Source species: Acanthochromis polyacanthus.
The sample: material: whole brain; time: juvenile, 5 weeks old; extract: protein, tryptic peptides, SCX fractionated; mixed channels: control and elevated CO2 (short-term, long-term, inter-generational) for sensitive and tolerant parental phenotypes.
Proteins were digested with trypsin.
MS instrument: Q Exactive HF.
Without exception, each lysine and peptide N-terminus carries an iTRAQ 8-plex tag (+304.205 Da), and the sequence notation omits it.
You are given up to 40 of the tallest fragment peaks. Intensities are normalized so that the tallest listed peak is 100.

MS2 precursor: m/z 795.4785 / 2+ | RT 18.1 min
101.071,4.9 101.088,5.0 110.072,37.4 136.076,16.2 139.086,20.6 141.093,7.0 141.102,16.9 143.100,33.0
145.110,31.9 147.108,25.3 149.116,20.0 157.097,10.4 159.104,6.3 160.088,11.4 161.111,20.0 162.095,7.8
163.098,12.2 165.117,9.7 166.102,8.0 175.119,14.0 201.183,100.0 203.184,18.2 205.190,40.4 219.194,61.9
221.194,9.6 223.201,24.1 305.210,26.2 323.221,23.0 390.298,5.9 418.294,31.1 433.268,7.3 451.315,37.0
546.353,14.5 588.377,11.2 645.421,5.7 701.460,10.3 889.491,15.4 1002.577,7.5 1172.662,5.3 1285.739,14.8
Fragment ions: 101.07 immonium Q; 110.07 immonium H; 305.21 cleaved tag; 390.30 a1; 418.29 b1; 451.32 y1; 546.35 b2; 588.38 y2; 645.42 b3; 701.46 y3; 889.49 b5; 1002.58 b6; 1172.66 y7
ID: IQVEDLHK
Estimated confidence: almost certain
Calculated monoisotopic mass: 1588.9398 Da | Mass error: +1.7 ppm | Explained intensity: 27% | Bonds covered: 6 of 7 | Neutral mass: 1588.942 Da | Residues whose order the peaks leave open: E4-D5